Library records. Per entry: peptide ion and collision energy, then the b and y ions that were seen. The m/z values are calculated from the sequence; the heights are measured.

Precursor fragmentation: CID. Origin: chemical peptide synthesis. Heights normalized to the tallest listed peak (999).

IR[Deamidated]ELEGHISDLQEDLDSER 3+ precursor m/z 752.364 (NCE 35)
- 992.958 | 999 <y17(2+)>
- 863.374 | 410 <y7>
- 734.332 | 300 <y6>
- 506.221 | 180 <y4>
- 928.437 | 170 <y16(2+)>
- 619.305 | 160 <y5>
- 991.433 | 160 <y8>
- 576.288 | 150 <b10(2+)>
- 807.374 | 150 <y14(2+)>
- 818.894 | 120 <b14(2+)>
- 696.859 | 110 <b12(2+)>
- 871.895 | 100 <y15(2+)>
- 391.194 | 90 <y3>
- 632.830 | 90 <b11(2+)>
- 610.276 | 60 <y10(2+)>
- 875.436 | 60 <b15(2+)>
- 271.176 | 50 <b2>
- 932.950 | 50 <b16(2+)>
- 1306.576 | 50 <y11>
- 418.717 | 40 <b7(2+)>
- 475.259 | 40 <b8(2+)>
- 496.220 | 40 <y8(2+)>
- 1104.517 | 40 <y9>
- 1151.569 | 40 <b10>
- 1264.653 | 40 <b11>
- 253.614 | 30 <y4(2+)>
- 400.219 | 30 <b3>
- 518.775 | 30 <b9(2+)>
- 552.762 | 30 <y9(2+)>
- 642.346 | 30 <b5>
- 710.334 | 30 <y12(2+)>
- 836.426 | 30 <b7>
- 976.466 | 30 <b17(2+)>
- 1219.544 | 30 <y10>
- 761.381 | 20 <b13(2+)>
- 778.863 | 20 <y13(2+)>
- 949.510 | 20 <b8>
- 1036.542 | 20 <b9>
- 1071.501 | 20 <y18(2+)>
- 1392.712 | 20 <b12>
- 513.303 | 10 <b4>
- 653.792 | 10 <y11(2+)>
- 699.367 | 10 <b6>
- 1040.987 | 10 <b18(2+)>
- 1419.660 | 10 <y12>

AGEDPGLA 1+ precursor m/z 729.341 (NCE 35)
- 640.294 | 999 <b7>
- 357.213 | 549 <y4>
- 527.210 | 50 <b6>
- 472.240 | 40 <y5>
- 470.188 | 20 <b5>
- 658.304 | 10 <y7>

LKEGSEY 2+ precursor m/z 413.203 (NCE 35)
- 644.325 | 999 <b6>
- 584.220 | 929 <y5>
- 182.081 | 749 <y1>
- 242.186 | 569 <b2>
- 712.315 | 380 <y6>
- 322.666 | 70 <b6(2+)>
- 371.229 | 70 <b3>
- 398.156 | 70 <y3>
- 515.282 | 70 <b5>
- 311.124 | 50 <y2>
- 428.250 | 50 <b4>
- 455.177 | 50 <y4>

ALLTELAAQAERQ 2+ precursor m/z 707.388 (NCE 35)
- 634.354 | 999 <b12(2+)>
- 982.557 | 170 <b10>
- 1111.599 | 150 <b11>
- 911.520 | 130 <b9>
- 783.461 | 120 <b8>
- 1267.700 | 100 <b12>
- 503.257 | 90 <y4>
- 432.220 | 80 <y3>
- 641.387 | 80 <b6>
- 631.316 | 70 <y5>
- 303.178 | 60 <y2>
- 712.424 | 60 <b7>
- 773.390 | 60 <y7>
- 886.474 | 40 <y8>
- 528.303 | 30 <b5>
- 615.328 | 30 <y11(2+)>
- 399.260 | 20 <b4>
- 671.870 | 20 <y12(2+)>
- 702.353 | 20 <y6>
- 1116.564 | 20 <y10>
- 298.213 | 10 <b3>
- 1015.517 | 10 <y9>

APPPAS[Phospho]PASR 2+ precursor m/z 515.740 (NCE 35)
- 431.695 | 999 <y8(2+)>
- 668.276 | 519 <y6>
- 862.382 | 519 <y8>
- 480.221 | 440 <y9(2+)>
- 363.203 | 230 <b4>
- 383.168 | 230 <y7(2+)>
- 430.241 | 210 <y4>
- 765.329 | 130 <y7>
- 601.238 | 100 <b6>
- 169.097 | 90 <b2>
- 266.150 | 80 <b3>
- 597.239 | 70 <y5>
- 175.119 | 60 <y1>
- 769.328 | 60 <b8>
- 434.240 | 50 <b5>
- 856.360 | 30 <b9>
- 262.151 | 20 <y2>
- 299.123 | 20 <y5(2+)>
- 333.188 | 20 <y3>
- 698.291 | 10 <b7>

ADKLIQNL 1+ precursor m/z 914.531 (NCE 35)
- 541.334 | 999 <b5>
- 669.393 | 589 <b6>
- 428.250 | 440 <b4>
- 783.436 | 420 <b7>
- 728.466 | 380 <y6>
- 487.287 | 80 <y4>
- 315.166 | 70 <b3>
- 374.203 | 70 <y3>
- 600.372 | 70 <y5>
- 843.493 | 20 <y7>

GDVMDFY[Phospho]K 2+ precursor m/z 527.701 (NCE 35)
- 518.192 | 999 <b5>
- 783.278 | 859 <y5>
- 652.238 | 849 <y4>
- 499.190 | 669 <y7(2+)>
- 441.677 | 430 <y6(2+)>
- 272.124 | 300 <b3>
- 403.165 | 200 <b4>
- 537.211 | 180 <y3>
- 882.347 | 120 <y6>
- 390.142 | 90 <y2>
- 908.290 | 70 <b7>
- 326.623 | 50 <y4(2+)>
- 665.260 | 50 <b6>
- 173.056 | 20 <b2>
- 392.143 | 20 <y5(2+)>

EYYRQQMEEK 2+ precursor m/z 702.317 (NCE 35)
- 1128.478 | 999 <b8>
- 637.795 | 529 <y9(2+)>
- 1257.521 | 509 <b9>
- 999.435 | 330 <b7>
- 868.395 | 200 <b6>
- 276.155 | 180 <y2>
- 1111.520 | 160 <y8>
- 536.238 | 140 <y4>
- 556.264 | 120 <y8(2+)>
- 612.278 | 100 <b4>
- 740.336 | 90 <b5>
- 664.297 | 70 <y5>
- 792.356 | 70 <y6>
- 948.457 | 70 <y7>
- 405.198 | 40 <y3>
- 629.264 | 40 <b9(2+)>
- 370.672 | 30 <b5(2+)>
- 500.221 | 30 <b7(2+)>
- 564.743 | 30 <b8(2+)>
- 293.113 | 20 <b2>
- 474.732 | 20 <y7(2+)>

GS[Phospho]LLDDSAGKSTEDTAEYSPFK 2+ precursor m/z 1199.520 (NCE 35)
- 916.913 | 999 <y17(2+)>
- 942.457 | 919 <y8>
- 1374.606 | 799 <y12>
- 859.399 | 450 <y16(2+)>
- 1087.510 | 450 <y20(2+)>
- 974.426 | 420 <y18(2+)>
- 1717.792 | 420 <y16>
- 478.266 | 300 <y4>
- 641.329 | 290 <y5>
- 1287.574 | 280 <y11>
- 391.234 | 270 <y3>
- 1057.484 | 260 <y9>
- 1559.722 | 220 <y14>
- 1171.010 | 200 <y21(2+)>
- 770.372 | 180 <y6>
- 1456.584 | 180 <b14>
- 1030.968 | 150 <y19(2+)>
- 1024.435 | 120 <b10>
- 841.409 | 110 <y7>
- 780.365 | 100 <y14(2+)>
- 1630.760 | 100 <y15>
- 1111.467 | 90 <b11>
- 1920.775 | 90 <b18>
- 815.883 | 80 <y15(2+)>
- 1502.701 | 80 <y13>
- 681.249 | 70 <b6>
- 1004.407 | 70 <b19(2+)>
- 1186.526 | 70 <y10>
- 1341.557 | 50 <b13>
- 1628.669 | 50 <b16>
- 451.195 | 40 <b4>
- 556.237 | 40 <b11(2+)>
- 896.340 | 40 <b9>
- 1757.711 | 40 <b17>
- 566.222 | 30 <b5>
- 671.282 | 30 <b13(2+)>
- 839.318 | 30 <b8>
- 1832.818 | 30 <y17>
- 687.807 | 20 <y12(2+)>
- 751.854 | 20 <y13(2+)>
- 1212.514 | 20 <b12>
- 779.319 | 10 <b15(2+)>
- 814.838 | 10 <b16(2+)>
- 1557.632 | 10 <b15>